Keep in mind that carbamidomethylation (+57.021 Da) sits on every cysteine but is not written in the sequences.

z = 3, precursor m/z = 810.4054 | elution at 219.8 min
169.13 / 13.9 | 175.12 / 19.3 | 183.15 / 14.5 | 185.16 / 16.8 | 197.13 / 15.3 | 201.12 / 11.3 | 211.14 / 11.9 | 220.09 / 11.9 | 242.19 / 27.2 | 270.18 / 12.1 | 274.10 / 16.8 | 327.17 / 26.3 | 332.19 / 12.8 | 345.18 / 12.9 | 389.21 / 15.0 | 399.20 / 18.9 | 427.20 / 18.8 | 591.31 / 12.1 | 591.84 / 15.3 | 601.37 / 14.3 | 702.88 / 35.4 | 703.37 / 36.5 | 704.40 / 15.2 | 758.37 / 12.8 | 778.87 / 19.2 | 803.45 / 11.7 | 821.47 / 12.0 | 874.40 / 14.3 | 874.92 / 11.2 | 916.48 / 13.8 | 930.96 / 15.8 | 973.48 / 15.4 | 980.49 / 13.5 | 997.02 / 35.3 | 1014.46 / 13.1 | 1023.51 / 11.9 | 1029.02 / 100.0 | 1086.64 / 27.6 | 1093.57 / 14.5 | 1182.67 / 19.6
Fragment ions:
175.12,y(1) +R
930.96,y(16)²⁺
980.49,y(17)²⁺ +V
1029.02,y(18)²⁺ +P
274.10,b(3) +ESG
997.02,y(18)-CH4SO²⁺
270.18,internal GVL
Best candidate: ESGVPVIFGVLTTDTM(ox)QQALER plus a sodium ion in place of a proton (+21.982 Da), site not determined [40%]
Measured neutral mass: 2428.194 Da

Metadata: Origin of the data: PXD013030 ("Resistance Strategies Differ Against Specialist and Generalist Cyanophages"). Sample conditions: organism: Synechococcus; treatment: cyanophage infection. Digestion of the proteins employed trypsin. Precursors were fragmented using HCD; instrument: Q Exactive.